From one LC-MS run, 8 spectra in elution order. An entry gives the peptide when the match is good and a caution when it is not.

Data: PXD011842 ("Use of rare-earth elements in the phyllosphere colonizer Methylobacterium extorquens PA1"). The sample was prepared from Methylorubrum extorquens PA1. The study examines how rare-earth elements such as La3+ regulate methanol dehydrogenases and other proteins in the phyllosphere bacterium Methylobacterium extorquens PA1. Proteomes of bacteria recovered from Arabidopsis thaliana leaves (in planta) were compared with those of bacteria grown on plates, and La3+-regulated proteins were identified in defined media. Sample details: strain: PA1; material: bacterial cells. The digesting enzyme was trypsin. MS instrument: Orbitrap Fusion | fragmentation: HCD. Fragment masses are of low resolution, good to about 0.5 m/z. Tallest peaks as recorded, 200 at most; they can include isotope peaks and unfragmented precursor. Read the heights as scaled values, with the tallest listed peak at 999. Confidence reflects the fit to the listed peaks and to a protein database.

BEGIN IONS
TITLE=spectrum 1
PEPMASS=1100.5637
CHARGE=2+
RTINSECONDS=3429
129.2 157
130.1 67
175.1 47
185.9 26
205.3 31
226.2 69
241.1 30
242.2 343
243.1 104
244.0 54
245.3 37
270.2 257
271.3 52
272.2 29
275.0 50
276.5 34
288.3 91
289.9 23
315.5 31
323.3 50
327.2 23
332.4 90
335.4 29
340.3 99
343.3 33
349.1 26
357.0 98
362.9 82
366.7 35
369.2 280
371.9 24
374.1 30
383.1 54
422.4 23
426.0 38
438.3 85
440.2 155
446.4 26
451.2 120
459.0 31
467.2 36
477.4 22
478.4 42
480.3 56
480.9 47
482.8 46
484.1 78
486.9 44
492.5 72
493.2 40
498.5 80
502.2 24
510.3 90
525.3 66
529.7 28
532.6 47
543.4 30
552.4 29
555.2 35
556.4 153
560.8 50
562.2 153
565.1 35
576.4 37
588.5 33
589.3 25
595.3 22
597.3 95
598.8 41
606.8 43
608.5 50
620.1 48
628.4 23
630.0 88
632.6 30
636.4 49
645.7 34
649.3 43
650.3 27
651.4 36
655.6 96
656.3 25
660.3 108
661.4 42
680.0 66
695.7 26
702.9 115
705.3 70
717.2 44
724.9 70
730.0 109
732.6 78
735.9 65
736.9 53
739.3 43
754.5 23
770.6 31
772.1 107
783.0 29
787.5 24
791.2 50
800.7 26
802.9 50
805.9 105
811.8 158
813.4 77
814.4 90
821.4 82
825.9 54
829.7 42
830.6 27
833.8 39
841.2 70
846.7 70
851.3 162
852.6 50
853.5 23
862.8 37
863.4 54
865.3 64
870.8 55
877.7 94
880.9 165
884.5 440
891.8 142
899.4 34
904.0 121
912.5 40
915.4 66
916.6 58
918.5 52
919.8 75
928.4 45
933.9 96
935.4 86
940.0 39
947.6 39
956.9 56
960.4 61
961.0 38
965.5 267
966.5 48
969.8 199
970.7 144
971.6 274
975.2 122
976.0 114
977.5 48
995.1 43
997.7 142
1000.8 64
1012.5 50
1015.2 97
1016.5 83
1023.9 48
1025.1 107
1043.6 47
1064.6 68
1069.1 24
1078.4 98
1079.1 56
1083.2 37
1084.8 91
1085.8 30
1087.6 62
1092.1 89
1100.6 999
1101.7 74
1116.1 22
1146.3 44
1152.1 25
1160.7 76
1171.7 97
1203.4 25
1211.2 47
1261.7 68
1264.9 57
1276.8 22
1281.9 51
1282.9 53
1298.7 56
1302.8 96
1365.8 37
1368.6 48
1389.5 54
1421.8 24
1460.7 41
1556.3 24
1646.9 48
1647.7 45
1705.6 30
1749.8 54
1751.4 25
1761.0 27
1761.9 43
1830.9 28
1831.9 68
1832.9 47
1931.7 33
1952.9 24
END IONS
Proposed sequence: (+57.02)-VIVAGGQESMSLSPHAQYLR (0.70)
Precursor neutral mass: 2199.113 Da
Explained peaks: 129.2 [a(1)], 175.1 [y(1)], 242.2 [a(2)], 270.2 [b(2)], 288.3 [y(2)], 369.2 [b(3)], 440.2 [b(4)], 451.2 [y(3)], 650.3 [y(5)], 787.5 [y(6)], 880.9 [y(16)^2], 884.5 [y(7)], 971.6 [y(8)], 1012.5 [b(10)-17], 1171.7 [y(10)], 1298.7 [b(13)-18], 1302.8 [y(11)], 1646.9 [y(14)], 1647.7 [y(14)+i], 1749.8 [b(17)], 1831.9 [y(17)], 1832.9 [y(17)+i]

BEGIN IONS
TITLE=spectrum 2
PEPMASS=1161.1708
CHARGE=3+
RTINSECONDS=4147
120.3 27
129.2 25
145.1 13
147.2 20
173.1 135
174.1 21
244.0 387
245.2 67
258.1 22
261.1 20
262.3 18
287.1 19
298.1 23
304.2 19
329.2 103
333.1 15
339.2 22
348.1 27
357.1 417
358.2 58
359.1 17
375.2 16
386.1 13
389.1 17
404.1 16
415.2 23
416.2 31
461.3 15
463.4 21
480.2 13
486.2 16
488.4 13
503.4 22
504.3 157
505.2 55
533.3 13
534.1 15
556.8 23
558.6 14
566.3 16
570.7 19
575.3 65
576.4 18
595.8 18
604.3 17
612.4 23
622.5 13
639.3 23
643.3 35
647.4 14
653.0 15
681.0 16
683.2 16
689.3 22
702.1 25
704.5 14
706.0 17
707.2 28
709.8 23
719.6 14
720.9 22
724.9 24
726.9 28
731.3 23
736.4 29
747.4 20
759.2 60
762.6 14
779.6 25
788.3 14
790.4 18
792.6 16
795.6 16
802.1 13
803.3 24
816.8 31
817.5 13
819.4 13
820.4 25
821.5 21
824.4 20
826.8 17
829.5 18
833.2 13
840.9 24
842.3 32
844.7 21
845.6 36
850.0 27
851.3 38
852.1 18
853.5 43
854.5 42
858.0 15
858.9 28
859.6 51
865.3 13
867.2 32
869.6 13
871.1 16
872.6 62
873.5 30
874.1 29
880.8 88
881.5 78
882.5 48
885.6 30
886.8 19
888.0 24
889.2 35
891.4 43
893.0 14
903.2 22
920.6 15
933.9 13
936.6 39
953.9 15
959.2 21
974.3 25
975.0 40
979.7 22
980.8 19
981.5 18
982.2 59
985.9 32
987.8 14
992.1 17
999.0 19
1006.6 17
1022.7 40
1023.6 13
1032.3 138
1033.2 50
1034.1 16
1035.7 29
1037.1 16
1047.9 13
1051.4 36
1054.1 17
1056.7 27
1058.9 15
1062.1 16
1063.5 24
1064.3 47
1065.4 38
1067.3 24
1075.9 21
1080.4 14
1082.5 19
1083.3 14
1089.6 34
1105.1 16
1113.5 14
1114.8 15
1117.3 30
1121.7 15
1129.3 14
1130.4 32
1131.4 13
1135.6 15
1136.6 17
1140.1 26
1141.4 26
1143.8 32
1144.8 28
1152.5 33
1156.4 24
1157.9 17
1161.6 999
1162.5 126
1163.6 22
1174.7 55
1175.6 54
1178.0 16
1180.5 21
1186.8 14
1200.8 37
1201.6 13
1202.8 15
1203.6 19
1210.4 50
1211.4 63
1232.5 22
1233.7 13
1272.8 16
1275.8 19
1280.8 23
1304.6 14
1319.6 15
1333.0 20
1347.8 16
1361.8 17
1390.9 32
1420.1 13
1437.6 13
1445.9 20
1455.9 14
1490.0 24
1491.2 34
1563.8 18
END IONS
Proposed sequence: (+43.01)-EALFAEDDEADAVTGGAATDEKPSESNNEAAADK (0.40)
Precursor neutral mass: 3480.491 Da
Explained peaks: 147.2 [y(1)], 173.1 [b(1)], 244.0 [b(2)], 329.2 [a(3)], 333.1 [y(3)], 357.1 [b(3)], 358.2 [b(3)+i], 404.1 [y(4)], 504.3 [b(4)], 505.2 [b(4)+i], 575.3 [b(5)], 576.4 [b(5)+i], 604.3 [y(6)], 819.4 [b(7)], 880.8 [y(17)-17^2 or b(18)-17^2], 1032.3 [y(21)^2], 1063.5 [b(9)], 1135.6 [y(11)], 1174.7 [y(24)^2], 1210.4 [y(25)^2], 1232.5 [y(12)], 1233.7 [y(12)+i]

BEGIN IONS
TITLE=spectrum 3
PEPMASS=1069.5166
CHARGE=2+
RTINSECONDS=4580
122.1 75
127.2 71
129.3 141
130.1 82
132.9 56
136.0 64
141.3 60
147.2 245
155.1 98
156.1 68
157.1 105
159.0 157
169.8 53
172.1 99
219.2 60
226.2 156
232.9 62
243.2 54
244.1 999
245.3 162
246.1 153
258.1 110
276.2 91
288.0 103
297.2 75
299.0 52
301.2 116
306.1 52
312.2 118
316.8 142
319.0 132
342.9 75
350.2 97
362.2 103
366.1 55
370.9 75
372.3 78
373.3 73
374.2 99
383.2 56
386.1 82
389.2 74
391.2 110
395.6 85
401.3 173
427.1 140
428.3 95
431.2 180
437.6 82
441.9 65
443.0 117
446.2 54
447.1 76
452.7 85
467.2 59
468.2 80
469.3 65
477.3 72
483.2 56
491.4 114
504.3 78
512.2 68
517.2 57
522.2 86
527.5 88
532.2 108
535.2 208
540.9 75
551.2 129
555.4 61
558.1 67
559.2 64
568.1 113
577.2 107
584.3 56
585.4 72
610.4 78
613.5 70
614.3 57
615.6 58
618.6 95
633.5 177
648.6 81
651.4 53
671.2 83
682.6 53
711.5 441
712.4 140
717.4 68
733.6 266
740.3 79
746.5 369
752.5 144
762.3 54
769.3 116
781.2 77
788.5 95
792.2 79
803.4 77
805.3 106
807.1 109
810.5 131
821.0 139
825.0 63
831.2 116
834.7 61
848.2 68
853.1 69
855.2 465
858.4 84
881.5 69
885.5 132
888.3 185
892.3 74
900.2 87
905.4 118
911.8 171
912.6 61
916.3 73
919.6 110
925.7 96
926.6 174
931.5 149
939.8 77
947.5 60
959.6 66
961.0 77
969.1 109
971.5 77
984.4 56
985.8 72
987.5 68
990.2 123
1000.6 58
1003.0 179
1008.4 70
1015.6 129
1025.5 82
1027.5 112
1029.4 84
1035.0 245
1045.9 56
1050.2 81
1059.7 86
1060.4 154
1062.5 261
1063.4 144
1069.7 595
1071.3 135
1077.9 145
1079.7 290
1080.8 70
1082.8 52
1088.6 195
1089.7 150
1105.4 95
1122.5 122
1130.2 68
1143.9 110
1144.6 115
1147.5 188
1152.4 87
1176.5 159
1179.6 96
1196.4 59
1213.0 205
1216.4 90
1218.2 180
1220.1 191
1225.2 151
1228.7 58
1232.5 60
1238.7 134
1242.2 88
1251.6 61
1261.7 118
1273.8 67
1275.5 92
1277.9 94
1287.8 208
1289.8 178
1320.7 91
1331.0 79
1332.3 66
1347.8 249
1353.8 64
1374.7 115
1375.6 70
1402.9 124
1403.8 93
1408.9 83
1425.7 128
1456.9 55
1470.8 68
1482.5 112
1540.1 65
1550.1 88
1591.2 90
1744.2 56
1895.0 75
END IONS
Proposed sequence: AFSLEWDEAYDVPRVDPK picked at isotope +1 (0.80)
Precursor neutral mass: 2137.019 Da (M+1 peak)
Explained peaks: 136.0 [Imm-Y], 147.2 [y(1)], 159.0 [Imm-W], 219.2 [b(2)], 226.2 [y(2)-18], 244.1 [y(2)], 306.1 [b(3)], 391.2 [a(4)], 401.3 [b(4)-18], 711.5 [y(6)], 712.4 [y(6)+i], 810.5 [y(7)], 925.7 [y(8)], 1088.6 [y(9)], 1089.7 [y(9)+i]

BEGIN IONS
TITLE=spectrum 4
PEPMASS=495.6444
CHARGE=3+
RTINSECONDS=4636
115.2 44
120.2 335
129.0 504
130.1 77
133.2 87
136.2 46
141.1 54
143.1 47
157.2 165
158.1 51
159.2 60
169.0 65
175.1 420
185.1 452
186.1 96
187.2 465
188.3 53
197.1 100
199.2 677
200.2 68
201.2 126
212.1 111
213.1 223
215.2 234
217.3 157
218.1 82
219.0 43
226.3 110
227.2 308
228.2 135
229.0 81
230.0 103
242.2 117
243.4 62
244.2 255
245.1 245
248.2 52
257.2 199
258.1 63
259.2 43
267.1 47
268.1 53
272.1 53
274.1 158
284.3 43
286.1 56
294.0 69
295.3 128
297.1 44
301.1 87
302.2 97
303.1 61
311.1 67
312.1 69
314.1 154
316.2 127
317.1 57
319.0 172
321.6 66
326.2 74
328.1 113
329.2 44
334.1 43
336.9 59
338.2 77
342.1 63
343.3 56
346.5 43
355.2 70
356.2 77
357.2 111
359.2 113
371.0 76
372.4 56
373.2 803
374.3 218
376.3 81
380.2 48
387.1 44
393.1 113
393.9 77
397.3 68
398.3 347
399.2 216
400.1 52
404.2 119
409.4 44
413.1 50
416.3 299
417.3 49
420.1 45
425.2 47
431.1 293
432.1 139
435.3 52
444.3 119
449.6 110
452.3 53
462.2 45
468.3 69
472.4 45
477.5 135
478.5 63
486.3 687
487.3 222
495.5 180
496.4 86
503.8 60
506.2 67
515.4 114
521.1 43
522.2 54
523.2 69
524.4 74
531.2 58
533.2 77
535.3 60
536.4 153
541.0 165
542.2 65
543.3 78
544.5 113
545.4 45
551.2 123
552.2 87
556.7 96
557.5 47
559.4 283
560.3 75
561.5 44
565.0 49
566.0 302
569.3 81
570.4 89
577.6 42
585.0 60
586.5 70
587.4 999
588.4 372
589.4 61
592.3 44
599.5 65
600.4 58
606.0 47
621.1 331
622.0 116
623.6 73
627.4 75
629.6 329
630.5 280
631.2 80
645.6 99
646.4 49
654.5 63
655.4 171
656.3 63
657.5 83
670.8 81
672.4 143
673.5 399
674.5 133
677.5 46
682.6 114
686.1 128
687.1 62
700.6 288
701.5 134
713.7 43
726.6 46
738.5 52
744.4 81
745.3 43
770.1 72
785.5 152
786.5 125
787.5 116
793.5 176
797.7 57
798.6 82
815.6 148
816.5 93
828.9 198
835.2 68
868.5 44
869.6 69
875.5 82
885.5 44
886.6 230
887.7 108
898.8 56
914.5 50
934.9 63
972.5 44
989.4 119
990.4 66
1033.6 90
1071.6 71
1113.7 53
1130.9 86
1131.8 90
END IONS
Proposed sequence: ILKPFAN(+0.98)LTIVVR (0.99)
Chemical formula: C71H121N17O17
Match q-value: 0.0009
Taxon: Methylorubrum extorquens
Precursor neutral mass: 1483.911 Da
Stretches of unproven order: none
Explained peaks: 120.2 [Imm-F], 175.1 [y(1)], 187.2 [y(3)^2], 199.2 [a(2)], 227.2 [b(2)], 257.2 [y(2)-17], 274.1 [y(2)], 373.2 [y(3)], 374.3 [y(3)+i], 452.3 [b(4)], 486.3 [y(4)], 487.3 [y(4)+i], 566.0 [y(10)^2], 570.4 [y(5)-17], 587.4 [y(5)], 588.4 [y(5)+i], 599.5 [b(5)], 629.6 [y(11)^2], 785.5 [b(7)], 815.6 [y(7)], 816.5 [y(7)+i], 886.6 [y(8)], 887.7 [y(8)+i], 1033.6 [y(9)]

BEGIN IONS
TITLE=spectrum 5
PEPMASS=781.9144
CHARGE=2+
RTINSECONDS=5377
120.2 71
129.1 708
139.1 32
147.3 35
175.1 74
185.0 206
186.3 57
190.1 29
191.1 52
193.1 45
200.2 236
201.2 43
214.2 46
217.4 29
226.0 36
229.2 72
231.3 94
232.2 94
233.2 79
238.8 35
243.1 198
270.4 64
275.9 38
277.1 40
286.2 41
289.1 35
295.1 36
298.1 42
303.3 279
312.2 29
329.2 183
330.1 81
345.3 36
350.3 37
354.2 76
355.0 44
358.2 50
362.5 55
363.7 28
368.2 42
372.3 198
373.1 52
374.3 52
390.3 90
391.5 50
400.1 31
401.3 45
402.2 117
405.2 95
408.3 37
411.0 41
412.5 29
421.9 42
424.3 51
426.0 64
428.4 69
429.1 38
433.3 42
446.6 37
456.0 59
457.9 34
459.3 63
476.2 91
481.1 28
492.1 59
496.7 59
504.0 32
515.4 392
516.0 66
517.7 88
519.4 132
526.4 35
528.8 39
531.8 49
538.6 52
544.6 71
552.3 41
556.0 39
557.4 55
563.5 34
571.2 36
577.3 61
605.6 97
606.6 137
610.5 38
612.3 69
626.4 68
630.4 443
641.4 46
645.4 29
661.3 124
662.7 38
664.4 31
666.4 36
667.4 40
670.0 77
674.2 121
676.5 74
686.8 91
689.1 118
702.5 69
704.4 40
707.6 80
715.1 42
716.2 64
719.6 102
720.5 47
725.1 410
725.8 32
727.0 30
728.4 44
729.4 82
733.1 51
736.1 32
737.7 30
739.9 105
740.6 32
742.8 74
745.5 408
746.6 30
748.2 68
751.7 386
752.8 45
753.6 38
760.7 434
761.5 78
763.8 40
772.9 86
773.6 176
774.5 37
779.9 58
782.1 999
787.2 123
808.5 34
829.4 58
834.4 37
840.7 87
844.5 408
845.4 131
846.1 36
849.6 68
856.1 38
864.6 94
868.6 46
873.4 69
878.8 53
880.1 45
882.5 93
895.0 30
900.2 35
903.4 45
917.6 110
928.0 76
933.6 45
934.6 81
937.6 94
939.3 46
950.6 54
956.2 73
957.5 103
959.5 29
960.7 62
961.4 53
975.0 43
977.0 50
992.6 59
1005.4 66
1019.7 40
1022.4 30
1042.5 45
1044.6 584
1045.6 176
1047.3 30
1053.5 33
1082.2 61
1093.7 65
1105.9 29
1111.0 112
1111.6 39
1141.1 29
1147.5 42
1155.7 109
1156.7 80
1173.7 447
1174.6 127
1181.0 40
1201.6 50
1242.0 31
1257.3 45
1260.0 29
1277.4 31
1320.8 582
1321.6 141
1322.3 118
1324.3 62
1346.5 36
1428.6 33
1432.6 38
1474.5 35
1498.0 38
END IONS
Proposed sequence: (+43.01)-AKFESLVDDLVQR (0.45) / AK(+43.01)FESLVDDLVQR (0.40)
Taxon: Methylorubrum extorquens
Precursor neutral mass: 1561.814 Da
Explained peaks (first sequence): 120.2 [Imm-F], 175.1 [y(1)], 243.1 [b(2)], 303.3 [y(2)], 372.3 [b(3)-18], 373.1 [b(3)-18+i], 390.3 [b(3)], 402.2 [y(3)], 515.4 [y(4)], 519.4 [b(4)], 630.4 [y(5)], 702.5 [b(6)-17], 719.6 [b(6)], 720.5 [b(6)+i], 725.1 [y(12)^2], 728.4 [y(6)-17], 745.5 [y(6)], 746.6 [y(6)+i], 772.9 [prec-18^2], 844.5 [y(7)], 845.4 [y(7)+i], 933.6 [b(8)], 957.5 [y(8)], 1044.6 [y(9)], 1045.6 [y(9)+i], 1155.7 [y(10)-18], 1173.7 [y(10)], 1174.6 [y(10)+i], 1320.8 [y(11)]

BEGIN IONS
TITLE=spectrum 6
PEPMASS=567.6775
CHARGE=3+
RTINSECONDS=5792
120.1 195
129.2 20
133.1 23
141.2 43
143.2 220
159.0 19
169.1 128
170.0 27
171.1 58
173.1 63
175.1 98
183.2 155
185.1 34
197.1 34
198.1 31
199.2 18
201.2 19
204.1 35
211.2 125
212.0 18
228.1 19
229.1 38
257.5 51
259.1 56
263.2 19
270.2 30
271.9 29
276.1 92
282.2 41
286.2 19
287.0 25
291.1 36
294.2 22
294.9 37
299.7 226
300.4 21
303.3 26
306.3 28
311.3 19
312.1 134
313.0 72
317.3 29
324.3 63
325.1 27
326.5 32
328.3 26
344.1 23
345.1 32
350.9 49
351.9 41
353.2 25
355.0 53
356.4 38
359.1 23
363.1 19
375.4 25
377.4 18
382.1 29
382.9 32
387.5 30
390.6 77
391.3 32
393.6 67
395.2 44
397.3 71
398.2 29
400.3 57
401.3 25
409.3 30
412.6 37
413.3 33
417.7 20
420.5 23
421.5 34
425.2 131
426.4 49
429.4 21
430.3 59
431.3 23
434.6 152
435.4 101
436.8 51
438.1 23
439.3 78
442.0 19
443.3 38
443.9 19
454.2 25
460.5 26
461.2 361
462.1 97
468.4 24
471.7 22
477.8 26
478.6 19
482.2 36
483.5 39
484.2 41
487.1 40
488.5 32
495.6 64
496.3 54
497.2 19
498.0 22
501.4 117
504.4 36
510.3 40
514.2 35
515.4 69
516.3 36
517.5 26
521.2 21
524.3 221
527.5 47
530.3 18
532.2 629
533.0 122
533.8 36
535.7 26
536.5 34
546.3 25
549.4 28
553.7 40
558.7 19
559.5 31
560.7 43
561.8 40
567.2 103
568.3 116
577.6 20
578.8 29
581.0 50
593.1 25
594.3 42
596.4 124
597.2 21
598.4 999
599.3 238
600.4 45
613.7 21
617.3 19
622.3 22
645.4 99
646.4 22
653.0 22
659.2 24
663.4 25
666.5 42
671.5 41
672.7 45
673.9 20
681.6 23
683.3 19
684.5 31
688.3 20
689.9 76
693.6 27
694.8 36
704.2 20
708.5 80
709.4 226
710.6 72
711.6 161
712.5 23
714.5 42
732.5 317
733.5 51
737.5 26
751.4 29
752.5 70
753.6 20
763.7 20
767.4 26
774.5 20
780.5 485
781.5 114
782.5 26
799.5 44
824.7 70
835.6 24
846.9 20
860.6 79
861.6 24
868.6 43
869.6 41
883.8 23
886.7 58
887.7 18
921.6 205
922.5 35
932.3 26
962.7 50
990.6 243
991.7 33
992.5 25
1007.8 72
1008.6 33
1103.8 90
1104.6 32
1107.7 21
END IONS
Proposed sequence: no confident match
Precursor neutral mass: 1700.011 Da

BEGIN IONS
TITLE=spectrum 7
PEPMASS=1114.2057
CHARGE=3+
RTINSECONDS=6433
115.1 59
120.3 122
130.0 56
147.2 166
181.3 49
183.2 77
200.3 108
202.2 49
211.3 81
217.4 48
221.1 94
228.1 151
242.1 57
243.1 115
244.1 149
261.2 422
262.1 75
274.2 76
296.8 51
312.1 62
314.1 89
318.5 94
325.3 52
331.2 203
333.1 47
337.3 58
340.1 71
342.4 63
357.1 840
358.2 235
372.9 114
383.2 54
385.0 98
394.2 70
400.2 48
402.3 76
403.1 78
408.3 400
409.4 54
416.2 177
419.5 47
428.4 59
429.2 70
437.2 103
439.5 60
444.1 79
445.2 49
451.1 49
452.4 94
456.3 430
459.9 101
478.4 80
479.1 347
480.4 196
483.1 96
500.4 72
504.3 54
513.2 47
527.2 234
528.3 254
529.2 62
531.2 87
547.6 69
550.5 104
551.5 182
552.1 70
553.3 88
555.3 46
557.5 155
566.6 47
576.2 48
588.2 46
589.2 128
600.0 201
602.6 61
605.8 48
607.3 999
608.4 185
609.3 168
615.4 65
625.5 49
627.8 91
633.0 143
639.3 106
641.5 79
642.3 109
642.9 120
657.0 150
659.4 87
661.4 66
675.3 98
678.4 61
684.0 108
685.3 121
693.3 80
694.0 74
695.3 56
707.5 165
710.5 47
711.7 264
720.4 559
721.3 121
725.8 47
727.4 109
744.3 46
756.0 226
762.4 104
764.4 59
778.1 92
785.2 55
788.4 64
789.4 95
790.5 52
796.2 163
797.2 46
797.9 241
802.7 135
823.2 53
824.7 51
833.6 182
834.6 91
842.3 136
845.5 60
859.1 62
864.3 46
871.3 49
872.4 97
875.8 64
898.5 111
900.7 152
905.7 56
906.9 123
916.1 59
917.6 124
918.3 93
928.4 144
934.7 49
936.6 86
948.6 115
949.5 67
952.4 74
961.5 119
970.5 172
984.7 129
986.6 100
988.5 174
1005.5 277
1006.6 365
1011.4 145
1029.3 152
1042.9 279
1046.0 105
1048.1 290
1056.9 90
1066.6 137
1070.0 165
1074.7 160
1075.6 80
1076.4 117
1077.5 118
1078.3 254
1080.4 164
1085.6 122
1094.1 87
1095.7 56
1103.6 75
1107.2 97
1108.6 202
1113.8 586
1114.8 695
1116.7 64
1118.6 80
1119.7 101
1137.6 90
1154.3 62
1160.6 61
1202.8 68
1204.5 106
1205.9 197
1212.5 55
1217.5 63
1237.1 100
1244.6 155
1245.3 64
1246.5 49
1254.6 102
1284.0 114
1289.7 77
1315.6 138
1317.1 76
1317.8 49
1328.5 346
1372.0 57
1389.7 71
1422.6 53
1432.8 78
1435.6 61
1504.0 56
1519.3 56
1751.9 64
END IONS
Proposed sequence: (+43.01)-ALEVAEEKEAMAQFGSADSGASLGDILGAAFNK (0.90)
Chemical formula: C143H226N38O52S
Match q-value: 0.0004
Taxon: Methylorubrum extorquens
Precursor neutral mass: 3339.595 Da
Stretches of unproven order: E6-A10, Q13-F14, G15-S22, G28-A29
Explained peaks: 115.1 [b(1)], 120.3 [Imm-F], 147.2 [y(1)], 228.1 [b(2)], 243.1 [y(2)-18], 261.2 [y(2)], 357.1 [b(3)], 358.2 [b(3)+i], 408.3 [y(3)], 409.4 [y(3)+i], 456.3 [b(4)], 479.1 [y(4)], 527.2 [b(5)], 557.5 [b(10)^2], 589.2 [y(6)-18], 607.3 [y(6)], 608.4 [y(6)+i], 720.4 [y(7)], 721.3 [y(7)+i], 796.2 [b(14)^2], 833.6 [y(8)], 834.6 [y(8)+i], 948.6 [y(9)], 988.5 [y(10)-17], 1005.5 [y(10)], 1118.6 [y(11)], 1244.6 [b(11)], 1254.6 [b(25)^2], 1315.6 [b(12)]

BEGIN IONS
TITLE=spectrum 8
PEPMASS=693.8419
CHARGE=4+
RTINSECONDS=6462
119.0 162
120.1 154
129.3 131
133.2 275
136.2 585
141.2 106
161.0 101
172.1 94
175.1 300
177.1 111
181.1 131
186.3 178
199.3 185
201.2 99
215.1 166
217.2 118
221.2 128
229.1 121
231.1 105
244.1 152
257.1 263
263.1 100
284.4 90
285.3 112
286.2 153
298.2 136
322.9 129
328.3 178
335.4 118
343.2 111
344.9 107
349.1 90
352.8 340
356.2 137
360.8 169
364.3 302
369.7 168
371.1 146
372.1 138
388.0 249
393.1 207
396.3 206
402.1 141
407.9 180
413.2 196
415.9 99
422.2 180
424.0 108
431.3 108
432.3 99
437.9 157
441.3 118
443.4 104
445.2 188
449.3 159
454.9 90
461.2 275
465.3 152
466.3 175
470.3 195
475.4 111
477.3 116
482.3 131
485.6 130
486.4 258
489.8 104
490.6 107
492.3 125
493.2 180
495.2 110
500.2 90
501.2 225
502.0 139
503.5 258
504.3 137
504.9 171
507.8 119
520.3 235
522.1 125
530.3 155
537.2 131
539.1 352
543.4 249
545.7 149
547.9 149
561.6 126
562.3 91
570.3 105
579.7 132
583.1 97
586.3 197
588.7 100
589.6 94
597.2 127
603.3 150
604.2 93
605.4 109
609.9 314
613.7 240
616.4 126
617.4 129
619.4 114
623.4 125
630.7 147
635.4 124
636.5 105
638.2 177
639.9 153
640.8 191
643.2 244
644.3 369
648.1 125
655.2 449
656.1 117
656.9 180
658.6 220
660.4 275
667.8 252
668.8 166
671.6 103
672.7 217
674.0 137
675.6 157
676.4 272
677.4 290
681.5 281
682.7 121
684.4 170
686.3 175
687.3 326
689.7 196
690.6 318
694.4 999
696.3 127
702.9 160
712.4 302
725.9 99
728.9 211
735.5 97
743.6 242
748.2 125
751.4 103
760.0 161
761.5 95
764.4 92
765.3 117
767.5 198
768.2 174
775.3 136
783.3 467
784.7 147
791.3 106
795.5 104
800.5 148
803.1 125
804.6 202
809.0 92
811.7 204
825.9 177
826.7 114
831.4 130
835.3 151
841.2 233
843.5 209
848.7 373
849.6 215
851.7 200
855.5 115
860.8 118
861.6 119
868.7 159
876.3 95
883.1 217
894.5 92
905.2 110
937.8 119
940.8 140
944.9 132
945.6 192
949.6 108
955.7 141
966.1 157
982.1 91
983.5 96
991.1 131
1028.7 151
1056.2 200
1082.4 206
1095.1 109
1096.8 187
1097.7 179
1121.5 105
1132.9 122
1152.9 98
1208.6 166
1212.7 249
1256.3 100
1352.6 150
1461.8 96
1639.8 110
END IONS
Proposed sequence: K(+43.01)VDPFIVYAMAAAGQALDDADWHPK (0.50) / (+43.01)-KVDPFIVYAMAAAGQALDDADWHPK (0.35)
Precursor neutral mass: 2771.338 Da
Explained peaks (first sequence): 136.2 [Imm-Y], 244.1 [y(2)], 465.3 [b(4)-18], 503.5 [b(8)^2], 539.1 [b(9)^2], 675.6 [b(12)^2], 712.4 [y(13)^2], 783.3 [y(15)^2], 848.7 [y(16)^2], 966.1 [y(18)^2], 983.5 [y(8)], 1352.6 [y(12)]